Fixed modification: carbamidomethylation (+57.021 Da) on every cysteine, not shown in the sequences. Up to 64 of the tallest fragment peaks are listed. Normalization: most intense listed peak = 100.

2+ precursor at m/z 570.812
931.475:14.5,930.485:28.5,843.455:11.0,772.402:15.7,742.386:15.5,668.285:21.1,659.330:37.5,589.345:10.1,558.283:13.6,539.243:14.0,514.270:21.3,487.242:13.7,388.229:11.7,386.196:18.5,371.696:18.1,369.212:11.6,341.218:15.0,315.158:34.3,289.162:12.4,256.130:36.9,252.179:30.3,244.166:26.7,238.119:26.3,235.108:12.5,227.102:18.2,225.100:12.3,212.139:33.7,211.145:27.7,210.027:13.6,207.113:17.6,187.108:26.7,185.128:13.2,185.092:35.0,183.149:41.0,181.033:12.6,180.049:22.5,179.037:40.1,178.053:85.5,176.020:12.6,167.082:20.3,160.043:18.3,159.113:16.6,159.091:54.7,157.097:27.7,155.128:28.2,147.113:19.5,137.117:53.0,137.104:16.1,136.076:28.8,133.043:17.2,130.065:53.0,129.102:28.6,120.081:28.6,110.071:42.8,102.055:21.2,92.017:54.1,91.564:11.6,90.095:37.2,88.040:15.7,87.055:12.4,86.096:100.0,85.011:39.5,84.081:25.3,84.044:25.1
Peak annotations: imm L/I = 86.096, imm C(cam) = 133.043, y1-H2O = 137.117, y1 = 155.128, a2 = 183.149, b2 = 211.145, internal-PSA-H2O = 238.119, internal-PSA = 256.130, y2 = 315.158, a4 = 341.218, b4 = 369.212, y3 = 386.196, y4 = 487.242, y10++ = 514.270, y5 = 558.283, y6 = 659.330, y7 = 772.402, y8 = 843.455, y9 = 930.485
Proposed peptide: LPSALTATACK[Label:13C(6)15N(2)]
Estimated confidence: 99%
Runners-up: -
Mods: a heavy SILAC label on K11
Calculated mass: 1139.6100 Da
Share of listed intensity explained: 33%
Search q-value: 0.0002
Organism: Homo sapiens
Observed mass: 1139.609 Da

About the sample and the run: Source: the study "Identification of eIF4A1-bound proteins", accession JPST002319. The sample derives from Homo sapiens. Enzyme: trypsin. For these measurements the instrument was Q Exactive.